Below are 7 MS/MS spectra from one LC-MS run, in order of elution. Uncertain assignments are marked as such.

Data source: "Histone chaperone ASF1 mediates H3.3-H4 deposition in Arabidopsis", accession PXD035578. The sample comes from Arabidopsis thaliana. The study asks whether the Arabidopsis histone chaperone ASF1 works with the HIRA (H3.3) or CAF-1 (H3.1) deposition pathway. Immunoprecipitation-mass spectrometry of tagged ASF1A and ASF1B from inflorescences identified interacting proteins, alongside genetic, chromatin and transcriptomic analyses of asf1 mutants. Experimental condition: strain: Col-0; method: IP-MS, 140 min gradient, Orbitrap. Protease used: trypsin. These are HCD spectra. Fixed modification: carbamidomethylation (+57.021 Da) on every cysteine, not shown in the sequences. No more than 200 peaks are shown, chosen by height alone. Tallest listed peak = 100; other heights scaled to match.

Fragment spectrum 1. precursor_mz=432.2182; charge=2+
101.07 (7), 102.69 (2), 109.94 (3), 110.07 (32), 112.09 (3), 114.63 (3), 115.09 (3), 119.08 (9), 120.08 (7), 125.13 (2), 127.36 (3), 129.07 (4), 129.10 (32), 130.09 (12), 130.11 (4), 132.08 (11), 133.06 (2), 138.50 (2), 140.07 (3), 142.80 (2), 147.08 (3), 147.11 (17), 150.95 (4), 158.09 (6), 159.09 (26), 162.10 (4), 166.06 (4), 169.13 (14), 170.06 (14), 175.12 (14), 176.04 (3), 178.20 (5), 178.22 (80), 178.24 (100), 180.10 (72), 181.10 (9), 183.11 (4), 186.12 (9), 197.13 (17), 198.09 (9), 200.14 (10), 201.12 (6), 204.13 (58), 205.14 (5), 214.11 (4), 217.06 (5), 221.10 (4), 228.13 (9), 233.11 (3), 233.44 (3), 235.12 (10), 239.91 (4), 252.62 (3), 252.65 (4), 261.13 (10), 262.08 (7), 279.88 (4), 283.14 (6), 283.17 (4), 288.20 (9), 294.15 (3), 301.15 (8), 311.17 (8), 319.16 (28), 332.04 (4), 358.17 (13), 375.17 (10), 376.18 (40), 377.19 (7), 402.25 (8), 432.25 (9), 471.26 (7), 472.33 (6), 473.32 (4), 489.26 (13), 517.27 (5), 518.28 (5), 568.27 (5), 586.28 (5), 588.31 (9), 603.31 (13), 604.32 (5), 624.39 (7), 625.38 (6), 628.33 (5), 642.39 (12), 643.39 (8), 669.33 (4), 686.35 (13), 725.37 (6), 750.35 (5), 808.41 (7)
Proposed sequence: M[Oxidation]LGGLNDK
Probability correct: 0.50
Fragment annotation: 129.10 (y1-H2O); 130.09 (y1-NH3); 130.11 (y1-H2O M+1); 147.11 (y1); 197.13 (b2-CH4SO); 261.13 (b2); 311.17 (b4-CH4SO); 358.17 (y3-H2O); 375.17 (b4); 376.18 (y3); 377.19 (y3 M+1); 471.26 (y4-H2O); 489.26 (y4); 586.28 (y6-NH3); 603.31 (y6)

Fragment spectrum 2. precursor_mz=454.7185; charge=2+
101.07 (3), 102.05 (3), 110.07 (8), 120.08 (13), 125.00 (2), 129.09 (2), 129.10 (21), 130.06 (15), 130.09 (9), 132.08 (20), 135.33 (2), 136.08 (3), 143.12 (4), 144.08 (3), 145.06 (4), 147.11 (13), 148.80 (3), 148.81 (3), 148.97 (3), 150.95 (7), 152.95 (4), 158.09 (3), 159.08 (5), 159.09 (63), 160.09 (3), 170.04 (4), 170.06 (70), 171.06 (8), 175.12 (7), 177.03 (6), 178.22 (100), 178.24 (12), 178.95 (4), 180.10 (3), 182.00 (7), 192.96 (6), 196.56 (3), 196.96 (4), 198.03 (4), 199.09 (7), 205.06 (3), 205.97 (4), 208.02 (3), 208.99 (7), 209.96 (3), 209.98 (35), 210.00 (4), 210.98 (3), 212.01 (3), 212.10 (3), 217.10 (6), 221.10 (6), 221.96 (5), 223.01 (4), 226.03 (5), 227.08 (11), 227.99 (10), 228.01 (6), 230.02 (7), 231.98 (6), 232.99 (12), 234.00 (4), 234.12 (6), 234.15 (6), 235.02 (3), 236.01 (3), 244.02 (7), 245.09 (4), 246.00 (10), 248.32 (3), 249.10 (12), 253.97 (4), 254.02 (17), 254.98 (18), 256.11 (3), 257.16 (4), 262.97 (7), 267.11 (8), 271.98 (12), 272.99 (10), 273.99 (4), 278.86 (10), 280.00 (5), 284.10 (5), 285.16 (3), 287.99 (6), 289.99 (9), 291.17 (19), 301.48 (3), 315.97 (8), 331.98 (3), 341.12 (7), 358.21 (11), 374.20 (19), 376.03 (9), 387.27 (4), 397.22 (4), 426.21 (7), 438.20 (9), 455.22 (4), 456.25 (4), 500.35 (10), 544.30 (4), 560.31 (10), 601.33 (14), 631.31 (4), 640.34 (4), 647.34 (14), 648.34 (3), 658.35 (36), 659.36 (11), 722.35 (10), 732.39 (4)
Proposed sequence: WGGGIM[Oxidation]GSK
Probability correct: 0.85
Fragment annotation: 129.10 (y1-H2O); 130.09 (y1-NH3); 147.11 (y1); 159.09 (imm(W)); 160.09 (imm(W) M+1); 234.15 (y2); 291.17 (y3); 374.20 (y4-CH4SO); 438.20 (y4); 601.33 (y7-CH4SO); 658.35 (y8-CH4SO); 659.36 (y8-CH4SO M+1); 722.35 (y8)

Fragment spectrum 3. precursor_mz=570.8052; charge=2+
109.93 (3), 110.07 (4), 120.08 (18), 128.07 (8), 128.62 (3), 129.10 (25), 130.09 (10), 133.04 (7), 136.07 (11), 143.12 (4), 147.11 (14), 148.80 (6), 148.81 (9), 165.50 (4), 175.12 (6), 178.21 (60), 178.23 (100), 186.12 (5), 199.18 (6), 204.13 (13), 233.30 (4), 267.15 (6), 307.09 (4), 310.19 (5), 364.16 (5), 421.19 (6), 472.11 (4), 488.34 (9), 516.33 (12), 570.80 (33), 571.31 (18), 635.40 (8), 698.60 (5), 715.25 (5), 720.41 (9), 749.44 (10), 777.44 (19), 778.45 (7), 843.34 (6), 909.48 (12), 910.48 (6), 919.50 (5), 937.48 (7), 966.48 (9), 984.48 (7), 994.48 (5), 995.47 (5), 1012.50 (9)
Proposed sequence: RLFVFGGCGK
Probability correct: 0.90
Fragment annotation: 120.08 (imm(F)); 129.10 (y1-H2O); 130.09 (y1-NH3); 133.04 (imm(C(cam))); 147.11 (y1); 186.12 (y2-H2O); 204.13 (y2); 364.16 (y3); 421.19 (y4); 488.34 (a4); 516.33 (b4); 570.80 (precursor++); 571.31 (precursor++ M+1); 720.41 (b6); 749.44 (a7); 777.44 (b7); 778.45 (b7 M+1); 994.48 (b9)

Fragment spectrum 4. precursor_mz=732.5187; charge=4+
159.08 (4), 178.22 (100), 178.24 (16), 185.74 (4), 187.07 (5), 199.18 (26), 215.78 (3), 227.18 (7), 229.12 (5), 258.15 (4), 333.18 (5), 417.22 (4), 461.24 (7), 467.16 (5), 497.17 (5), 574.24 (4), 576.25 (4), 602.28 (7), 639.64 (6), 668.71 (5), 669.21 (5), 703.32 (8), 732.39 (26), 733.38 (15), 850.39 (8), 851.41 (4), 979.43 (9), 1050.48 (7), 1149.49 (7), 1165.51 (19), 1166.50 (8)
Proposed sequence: not identified

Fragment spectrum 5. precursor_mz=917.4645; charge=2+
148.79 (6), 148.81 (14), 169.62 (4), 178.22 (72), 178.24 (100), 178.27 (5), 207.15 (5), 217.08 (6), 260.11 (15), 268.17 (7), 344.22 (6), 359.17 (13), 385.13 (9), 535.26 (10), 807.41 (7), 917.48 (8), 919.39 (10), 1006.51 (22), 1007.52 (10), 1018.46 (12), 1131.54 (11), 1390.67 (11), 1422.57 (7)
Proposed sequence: no confident match

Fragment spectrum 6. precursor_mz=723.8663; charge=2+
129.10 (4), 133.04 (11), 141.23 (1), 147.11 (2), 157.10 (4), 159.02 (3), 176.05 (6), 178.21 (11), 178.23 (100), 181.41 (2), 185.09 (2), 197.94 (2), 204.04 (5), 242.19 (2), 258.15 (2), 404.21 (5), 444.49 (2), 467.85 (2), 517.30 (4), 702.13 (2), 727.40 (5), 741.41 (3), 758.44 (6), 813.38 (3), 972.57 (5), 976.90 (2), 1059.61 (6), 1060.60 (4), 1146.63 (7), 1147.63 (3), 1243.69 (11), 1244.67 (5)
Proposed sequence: unidentified

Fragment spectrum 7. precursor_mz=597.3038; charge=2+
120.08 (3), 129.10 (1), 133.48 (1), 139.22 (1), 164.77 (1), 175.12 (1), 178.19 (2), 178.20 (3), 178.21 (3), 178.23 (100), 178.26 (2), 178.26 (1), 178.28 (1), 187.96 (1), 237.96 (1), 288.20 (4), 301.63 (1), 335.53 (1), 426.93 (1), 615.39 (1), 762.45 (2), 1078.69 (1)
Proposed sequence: not identified